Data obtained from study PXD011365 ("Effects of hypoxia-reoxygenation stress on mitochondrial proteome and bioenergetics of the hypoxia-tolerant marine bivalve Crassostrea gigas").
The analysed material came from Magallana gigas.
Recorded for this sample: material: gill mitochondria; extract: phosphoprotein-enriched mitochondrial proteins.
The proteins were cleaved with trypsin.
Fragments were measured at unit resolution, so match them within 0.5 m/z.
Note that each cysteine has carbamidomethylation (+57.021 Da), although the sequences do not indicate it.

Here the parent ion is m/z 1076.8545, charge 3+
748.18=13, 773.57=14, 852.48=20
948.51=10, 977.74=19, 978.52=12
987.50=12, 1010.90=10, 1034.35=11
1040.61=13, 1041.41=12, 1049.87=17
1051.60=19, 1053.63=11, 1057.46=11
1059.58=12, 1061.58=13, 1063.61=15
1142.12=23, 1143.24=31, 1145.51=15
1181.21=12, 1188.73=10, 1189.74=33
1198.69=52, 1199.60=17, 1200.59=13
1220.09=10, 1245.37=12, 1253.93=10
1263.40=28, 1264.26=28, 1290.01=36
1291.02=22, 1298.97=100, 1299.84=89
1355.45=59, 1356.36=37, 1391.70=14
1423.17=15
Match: GDEVDSLKFTQLVDIAAQ(+0.98)VASGMGYLEENK
Estimated confidence: long shot
Could also be: GDEVDSLKFTQ(+0.98)LVDIAAQVASGMGYLEENK [long shot]
The fragments leave the site open.
Observed mass: 3227.542 Da
Marked peaks, taking the likeliest candidate:
y7: 852.48
y9: 1040.61
y11: 1198.69
y18²⁺: 948.51
b20²⁺: 1051.60
b25²⁺: 1298.97
b26²⁺: 1355.45
y11 M+1: 1199.60